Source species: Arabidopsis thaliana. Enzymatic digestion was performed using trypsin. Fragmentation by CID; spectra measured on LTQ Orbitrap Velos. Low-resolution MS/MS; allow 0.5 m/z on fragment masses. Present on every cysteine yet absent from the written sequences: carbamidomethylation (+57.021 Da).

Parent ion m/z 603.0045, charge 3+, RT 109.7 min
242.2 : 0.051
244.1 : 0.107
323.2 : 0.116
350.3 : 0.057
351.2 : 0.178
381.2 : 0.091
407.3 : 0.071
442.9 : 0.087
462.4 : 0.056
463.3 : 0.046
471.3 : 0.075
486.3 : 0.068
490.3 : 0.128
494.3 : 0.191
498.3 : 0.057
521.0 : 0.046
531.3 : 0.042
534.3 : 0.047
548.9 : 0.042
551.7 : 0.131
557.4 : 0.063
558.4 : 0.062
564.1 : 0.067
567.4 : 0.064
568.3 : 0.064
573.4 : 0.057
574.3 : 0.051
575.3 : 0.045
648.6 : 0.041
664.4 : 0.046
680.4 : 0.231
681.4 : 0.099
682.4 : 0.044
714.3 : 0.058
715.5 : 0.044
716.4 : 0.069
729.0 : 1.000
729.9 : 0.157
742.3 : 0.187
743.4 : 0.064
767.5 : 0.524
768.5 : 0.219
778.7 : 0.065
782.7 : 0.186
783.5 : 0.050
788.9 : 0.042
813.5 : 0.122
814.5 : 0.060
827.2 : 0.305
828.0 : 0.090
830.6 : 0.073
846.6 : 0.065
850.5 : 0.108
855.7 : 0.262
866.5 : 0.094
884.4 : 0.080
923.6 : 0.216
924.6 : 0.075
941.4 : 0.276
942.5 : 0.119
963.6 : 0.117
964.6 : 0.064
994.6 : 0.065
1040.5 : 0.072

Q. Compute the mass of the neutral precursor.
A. 1805.992 Da. Working: subtract the proton mass 1.00728 from the m/z, then multiply by 3.

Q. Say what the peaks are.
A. 244.1 [y2 +PK], 381.2 [y3 +H], 494.3 [y4 +L], 680.4 [y6 +SV], 767.5 [y7 +S], 866.5 [y8 +V], 923.6 [y9 +G], 994.6 [y10 +A], 729.0 [y14++], 778.7 [y15++ +V], 827.2 [y16++ +P], 551.7 [y16+++], 855.7 [y17++ +G], 351.2 [b4], 742.3 [b7 +PFF], 813.5 [b8 +A], 884.4 [b9 +A], 442.9 [b9++], 941.4 [b10 +G], 471.3 [b10++], 1040.5 [b11 +V], 521.0 [b11++], 782.7 [b16++], 323.2 [a4], 567.4 [a6], 681.4 [y6 M+1], 743.4 [b7 M+1], 768.5 [y7 M+1], 814.5 [b8 M+1], 924.6 [y9 M+1], 942.5 [b10 M+1]

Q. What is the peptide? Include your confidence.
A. PGPVPFFAAGVSSVLHPK
Posterior probability: 0.99
Could also be: none close

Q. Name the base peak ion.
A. The ion observed at m/z 729.0 is y14++. It represents the last 14 residues (PFFAAGVSSVLHPK), charge 2+.

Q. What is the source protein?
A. Coproporphyrinogen-III oxidase 1, chloroplastic (CPX1, Q9LR75), residues 163 to 180 (not unique: other genes encoding it, 1).